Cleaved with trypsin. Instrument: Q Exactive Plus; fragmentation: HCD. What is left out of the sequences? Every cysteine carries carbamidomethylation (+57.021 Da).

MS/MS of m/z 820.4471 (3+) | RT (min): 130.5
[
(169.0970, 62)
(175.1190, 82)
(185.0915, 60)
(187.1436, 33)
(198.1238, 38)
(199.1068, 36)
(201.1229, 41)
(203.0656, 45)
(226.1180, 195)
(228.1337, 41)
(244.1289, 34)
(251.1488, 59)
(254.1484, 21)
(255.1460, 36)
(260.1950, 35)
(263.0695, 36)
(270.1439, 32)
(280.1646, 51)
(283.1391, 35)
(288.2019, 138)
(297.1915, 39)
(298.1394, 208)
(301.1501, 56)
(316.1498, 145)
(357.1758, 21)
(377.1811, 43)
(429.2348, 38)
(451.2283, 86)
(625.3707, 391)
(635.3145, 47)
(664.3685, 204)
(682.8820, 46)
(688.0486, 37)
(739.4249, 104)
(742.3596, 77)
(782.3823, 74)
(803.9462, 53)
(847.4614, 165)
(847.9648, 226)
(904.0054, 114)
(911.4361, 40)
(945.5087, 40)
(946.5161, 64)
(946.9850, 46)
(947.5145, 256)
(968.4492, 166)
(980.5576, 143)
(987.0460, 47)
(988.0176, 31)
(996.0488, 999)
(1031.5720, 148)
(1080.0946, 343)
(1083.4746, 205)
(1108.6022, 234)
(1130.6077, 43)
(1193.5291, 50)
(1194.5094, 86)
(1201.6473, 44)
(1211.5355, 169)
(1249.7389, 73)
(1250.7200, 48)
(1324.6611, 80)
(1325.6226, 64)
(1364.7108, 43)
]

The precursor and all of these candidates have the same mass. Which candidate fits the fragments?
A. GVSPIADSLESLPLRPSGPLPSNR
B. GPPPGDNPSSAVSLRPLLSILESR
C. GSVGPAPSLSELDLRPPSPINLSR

Choose C, GSVGPAPSLSELDLRPPSPINLSR.

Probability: 99%
Fragment annotation: y18^2 at 996.0488 | y11^2 at 625.3707 | y20^2 at 1080.0946 | y17^2 at 947.5145 | y21^2 at 1108.6022 | y15^2+i at 847.9648 | b3-H2O at 226.1180 | y15^2 at 847.4614 | y19^2 at 1031.5720 | y9 at 980.5576 | y16^2 at 904.0054 | y13^2 at 739.4249 | b6-H2O at 451.2283 | y1 at 175.1190 | y11 at 1249.7389 | int. PA at 169.0970 | int. PS at 185.0915 | b4 at 301.1501 | y14^2 at 803.9462 | b8-H2O at 635.3145 | y18-H2O^2 at 987.0460 | y12^2 at 682.8820 | y23^2 at 1201.6473 | int. IN at 228.1337 | int. SL at 201.1229 | b4-H2O at 283.1391 | b3 at 244.1289 | int. VGP at 254.1484